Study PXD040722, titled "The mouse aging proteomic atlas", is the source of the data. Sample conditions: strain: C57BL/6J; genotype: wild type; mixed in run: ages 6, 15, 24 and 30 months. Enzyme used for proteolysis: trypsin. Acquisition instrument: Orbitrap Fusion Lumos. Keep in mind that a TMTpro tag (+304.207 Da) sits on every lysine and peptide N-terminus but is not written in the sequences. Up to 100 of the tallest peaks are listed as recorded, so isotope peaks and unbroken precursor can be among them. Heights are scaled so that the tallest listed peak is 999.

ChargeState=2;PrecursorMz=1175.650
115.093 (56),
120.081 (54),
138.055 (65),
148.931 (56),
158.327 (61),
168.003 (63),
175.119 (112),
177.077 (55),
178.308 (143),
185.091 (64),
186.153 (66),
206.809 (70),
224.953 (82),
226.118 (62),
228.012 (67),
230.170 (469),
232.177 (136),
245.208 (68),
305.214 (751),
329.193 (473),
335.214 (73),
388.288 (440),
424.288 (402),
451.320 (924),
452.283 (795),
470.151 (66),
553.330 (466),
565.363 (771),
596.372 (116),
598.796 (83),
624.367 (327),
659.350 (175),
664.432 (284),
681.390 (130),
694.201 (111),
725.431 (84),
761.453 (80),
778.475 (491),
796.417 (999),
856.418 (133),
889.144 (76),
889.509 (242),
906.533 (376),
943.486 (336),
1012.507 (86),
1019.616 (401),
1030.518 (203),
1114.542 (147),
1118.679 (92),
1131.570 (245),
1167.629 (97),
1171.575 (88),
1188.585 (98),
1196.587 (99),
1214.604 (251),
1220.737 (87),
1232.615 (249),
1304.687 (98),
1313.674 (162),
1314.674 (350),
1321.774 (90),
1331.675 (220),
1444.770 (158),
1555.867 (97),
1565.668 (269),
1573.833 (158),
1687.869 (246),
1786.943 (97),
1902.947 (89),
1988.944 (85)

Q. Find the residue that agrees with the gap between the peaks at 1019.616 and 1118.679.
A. The distance between the peaks is 99.063, which fits the residue mass of valine (V), 99.068.

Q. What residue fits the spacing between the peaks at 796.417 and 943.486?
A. The spacing comes out at 147.069. That corresponds to phenylalanine (F), residue mass 147.068.

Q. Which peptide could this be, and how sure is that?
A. FTAGDFSTTVIQNVNK [very strong]

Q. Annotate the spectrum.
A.
y1 +K	451.320
y2 +N	565.363
y3 +V	664.432
y4 +N	778.475
y5 +Q	906.533
y6 +I	1019.616
y7 +V	1118.679
b1 +F	452.283
b2 +T	553.330
b3 +A	624.367
b4 +G	681.390
b5 +D	796.417
b6 +F	943.486
b7 +S	1030.518
b8 +T	1131.570
b9 +T	1232.615
b10 +V	1331.675
b11 +I	1444.770
y4-NH3	761.453
y5-NH3	889.509
b7-H2O	1012.507
b9-H2O	1214.604
b10-H2O	1313.674
a1	424.288
a3	596.372
imm. F	120.081
intact tag	305.214

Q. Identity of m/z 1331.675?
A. What appears at m/z 1331.675 is b10, namely the first 10 residues (FTAGDFSTTV), charge 1+.